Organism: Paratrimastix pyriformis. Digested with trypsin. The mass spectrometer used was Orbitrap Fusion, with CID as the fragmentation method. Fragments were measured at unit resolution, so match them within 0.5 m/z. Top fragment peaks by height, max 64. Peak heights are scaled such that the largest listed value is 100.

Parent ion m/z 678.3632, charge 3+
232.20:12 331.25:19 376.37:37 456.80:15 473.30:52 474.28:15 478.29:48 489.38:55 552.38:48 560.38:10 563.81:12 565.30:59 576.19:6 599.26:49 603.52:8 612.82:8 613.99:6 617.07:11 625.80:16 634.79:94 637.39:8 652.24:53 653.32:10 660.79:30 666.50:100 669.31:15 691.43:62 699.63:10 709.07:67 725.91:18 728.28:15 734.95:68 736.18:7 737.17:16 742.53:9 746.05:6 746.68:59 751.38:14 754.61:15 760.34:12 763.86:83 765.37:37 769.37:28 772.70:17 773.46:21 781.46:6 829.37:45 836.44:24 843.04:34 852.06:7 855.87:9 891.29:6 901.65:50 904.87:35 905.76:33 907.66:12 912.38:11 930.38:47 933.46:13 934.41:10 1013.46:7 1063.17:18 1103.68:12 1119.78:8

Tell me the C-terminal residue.
Arginine, R.

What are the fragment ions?
232.20 (y2 +GR), 331.25 (y3 +V), 478.29 (y4 +F), 565.30 (y5 +S), 652.24 (y6 +S), 765.37 (y7 +I), 836.44 (y8 +A), 1103.68 (y11 +PVA), 552.38 (y11(2+)), 829.37 (b5), 930.38 (b6 +T), 563.81 (b8(2+) +PV), 599.26 (b9(2+) +A), 634.79 (b10(2+) +A), 691.43 (b11(2+) +I), 734.95 (b12(2+) +S), 852.06 (b14(2+) +SF), 901.65 (b15(2+) +V), 637.39 (y13-H2O(2+)), 912.38 (b6-H2O), 625.80 (b10-H2O(2+)), 725.91 (b12-H2O(2+)), 769.37 (b13-H2O(2+)), 843.04 (b14-H2O(2+)), 653.32 (y6 13C)

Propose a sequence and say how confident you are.
[TMT6plex]-AFM[Oxidation]FSTPVAAISSFVGR - 99%

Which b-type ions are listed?
b5, b6, b8, b9, b10, b11, b12, b14 and b15.

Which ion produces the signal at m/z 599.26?
The peak at m/z 599.26 is b9(2+): the first 9 residues (AFMFSTPVA), charge 2+.

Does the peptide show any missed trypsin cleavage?
No site was missed.